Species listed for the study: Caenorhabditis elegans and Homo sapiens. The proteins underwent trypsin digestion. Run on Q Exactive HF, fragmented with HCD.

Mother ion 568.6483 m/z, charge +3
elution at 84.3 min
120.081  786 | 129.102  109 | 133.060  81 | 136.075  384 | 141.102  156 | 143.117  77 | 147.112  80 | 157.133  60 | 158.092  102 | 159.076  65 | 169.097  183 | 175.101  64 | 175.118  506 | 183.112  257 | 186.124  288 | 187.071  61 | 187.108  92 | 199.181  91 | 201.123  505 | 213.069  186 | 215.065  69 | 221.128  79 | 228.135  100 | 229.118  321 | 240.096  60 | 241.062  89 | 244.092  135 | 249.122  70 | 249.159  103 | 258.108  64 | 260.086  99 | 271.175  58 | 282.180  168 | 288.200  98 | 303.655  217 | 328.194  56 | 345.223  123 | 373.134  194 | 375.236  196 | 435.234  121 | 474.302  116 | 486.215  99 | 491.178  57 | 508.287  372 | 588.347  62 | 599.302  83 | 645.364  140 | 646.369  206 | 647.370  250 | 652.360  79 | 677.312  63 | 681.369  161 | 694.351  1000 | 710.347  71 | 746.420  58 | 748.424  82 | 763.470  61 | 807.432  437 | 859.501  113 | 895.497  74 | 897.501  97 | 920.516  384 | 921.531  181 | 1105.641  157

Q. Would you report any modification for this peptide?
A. Yes; carbamidomethylation on K6.

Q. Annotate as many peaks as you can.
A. 175.118 -> y(1) +R; 288.200 -> y(2) +L; 345.223 -> y(3) +G; 508.287 -> y(4) +Y; 694.351 -> y(6) +GE; 807.432 -> y(7) +I; 920.516 -> y(8) +L; 1105.641 -> y(9) +K[Carbamidomethyl]; 229.118 -> b(2) +LD; 486.215 -> b(4) +QE; 599.302 -> b(5) +L; 897.501 -> b(7) +K[Carbamidomethyl]L; 158.092 -> y(1)-NH3; 271.175 -> y(2)-NH3; 328.194 -> y(3)-NH3; 201.123 -> a(2); 159.076 -> int. GE-CO; 187.071 -> int. GE; 240.096 -> int. QE-H2O; 244.092 -> int. DQ; 258.108 -> int. QE; 373.134 -> int. DQE; 136.075 -> imm Y

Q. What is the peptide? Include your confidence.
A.
#1 LDQELK[Carbamidomethyl]LIGEYGLR: 90%

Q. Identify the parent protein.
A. Small ribosomal subunit protein uS4 (RPS9, P46781, Homo sapiens), residues 25 to 38.

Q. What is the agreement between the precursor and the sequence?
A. Referenced to the computed m/z of 568.6491, the error is -1.4 ppm.